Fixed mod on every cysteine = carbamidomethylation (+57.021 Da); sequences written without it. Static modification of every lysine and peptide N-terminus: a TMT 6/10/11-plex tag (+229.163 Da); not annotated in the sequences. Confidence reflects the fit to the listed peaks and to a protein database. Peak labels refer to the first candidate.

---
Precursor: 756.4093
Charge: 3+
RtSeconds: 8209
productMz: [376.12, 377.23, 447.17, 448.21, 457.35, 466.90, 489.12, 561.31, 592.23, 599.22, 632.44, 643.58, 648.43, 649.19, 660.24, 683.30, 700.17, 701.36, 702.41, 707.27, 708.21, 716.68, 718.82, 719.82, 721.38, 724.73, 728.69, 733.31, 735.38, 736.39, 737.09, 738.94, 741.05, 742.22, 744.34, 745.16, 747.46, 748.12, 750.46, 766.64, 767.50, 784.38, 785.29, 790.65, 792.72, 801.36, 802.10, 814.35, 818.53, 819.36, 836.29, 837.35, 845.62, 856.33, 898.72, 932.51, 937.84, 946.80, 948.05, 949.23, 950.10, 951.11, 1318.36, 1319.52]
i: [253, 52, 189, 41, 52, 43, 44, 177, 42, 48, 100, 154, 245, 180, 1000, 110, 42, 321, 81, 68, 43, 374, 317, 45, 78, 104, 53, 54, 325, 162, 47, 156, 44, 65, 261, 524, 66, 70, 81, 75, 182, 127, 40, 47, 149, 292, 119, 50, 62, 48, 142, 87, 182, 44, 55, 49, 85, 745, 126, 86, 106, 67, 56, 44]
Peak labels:
447.17 → y2 +AK
561.31 → y3 +N
648.43 → y4 +S
735.38 → y5 +S
836.29 → y6 +T
724.73 → y12²⁺
632.44 → b4
733.31 → b5 +T
660.24 → b11²⁺
716.68 → b12²⁺ +L
946.80 → b17²⁺
707.27 → b12-H2O²⁺
801.36 → b14-H2O²⁺
376.12 → y1 or a2
750.46 → parent-H2O³⁺
448.21 → y2+i
736.39 → y5+i
837.35 → y6+i
Candidate: SSDLTSDLGNVLTSSNAK
Confidence in the match: confident, 99%
Mods: only the fixed ones | Molecular formula: C89[13C]8H165N23[15N]2O36 | Precursor mass error: +0.1 ppm | Cleavages seen: 10 of 17 | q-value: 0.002 | Taxon: Mus musculus | Observed mass: 2266.206 Da

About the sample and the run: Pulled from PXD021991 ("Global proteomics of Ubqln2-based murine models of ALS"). Species in the dataset: Homo sapiens and Mus musculus. Sample details: material: hippocampus; tmt channels: Ubqln2 knockout and wild type littermates mixed; method: TMT10-plex SPS-MS3, Orbitrap Fusion; fraction: 8. The proteins had been digested by trypsin. Fragmentation mode: CID. The fragment scans are low resolution (about ±0.5 m/z).